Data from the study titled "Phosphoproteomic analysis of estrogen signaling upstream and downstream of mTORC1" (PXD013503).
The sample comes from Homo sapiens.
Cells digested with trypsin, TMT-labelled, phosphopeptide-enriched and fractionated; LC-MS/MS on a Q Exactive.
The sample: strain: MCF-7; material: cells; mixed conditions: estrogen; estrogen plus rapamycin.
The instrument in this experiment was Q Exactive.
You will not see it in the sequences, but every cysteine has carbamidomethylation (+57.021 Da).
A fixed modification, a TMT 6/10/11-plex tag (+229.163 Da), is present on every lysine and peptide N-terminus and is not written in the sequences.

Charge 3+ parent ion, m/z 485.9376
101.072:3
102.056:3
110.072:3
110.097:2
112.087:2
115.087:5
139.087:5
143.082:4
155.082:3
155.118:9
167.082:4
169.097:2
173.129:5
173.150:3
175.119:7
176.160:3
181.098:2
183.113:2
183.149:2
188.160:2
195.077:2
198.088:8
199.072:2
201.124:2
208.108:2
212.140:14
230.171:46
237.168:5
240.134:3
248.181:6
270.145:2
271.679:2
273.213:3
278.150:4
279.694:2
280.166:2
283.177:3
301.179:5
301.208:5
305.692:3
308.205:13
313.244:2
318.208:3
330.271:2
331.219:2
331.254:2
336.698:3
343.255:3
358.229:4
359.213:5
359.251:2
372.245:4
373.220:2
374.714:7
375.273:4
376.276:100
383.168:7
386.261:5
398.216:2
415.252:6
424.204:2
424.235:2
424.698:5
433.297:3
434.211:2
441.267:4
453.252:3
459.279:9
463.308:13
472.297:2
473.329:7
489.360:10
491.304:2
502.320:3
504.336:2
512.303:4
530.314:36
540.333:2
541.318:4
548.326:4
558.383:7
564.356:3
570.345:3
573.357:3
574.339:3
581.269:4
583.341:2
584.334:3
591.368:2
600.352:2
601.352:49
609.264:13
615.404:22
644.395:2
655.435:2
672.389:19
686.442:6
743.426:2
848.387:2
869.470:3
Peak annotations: 115.087 internal AA-28; 143.082 internal AA; 230.171 cleaved tag; 273.213 a1; 279.694 y3-98(2+); 301.208 b1; 308.205 y4-98(2+); 359.251 y1-17; 372.245 b2; 376.276 y1; 441.267 b3-18; 459.279 b3; 489.360 y2; 502.320 a4; 512.303 b4-18; 530.314 b4; 558.383 y3-98; 573.357 a5; 583.341 b5-18; 601.352 b5; 615.404 y4-98; 644.395 a6; 672.389 b6; 686.442 y5-98; 743.426 b7; 869.470 b9-98
Candidate peptides: {"AASAAAAGS(ph)LK": 0.99}
Error: +0.7 ppm
Bond coverage: 9 of 10
Source protein: Protein ELFN1 (ELFN1, P0C7U0)
Residues: 453-463
Neutral mass: 1454.791 Da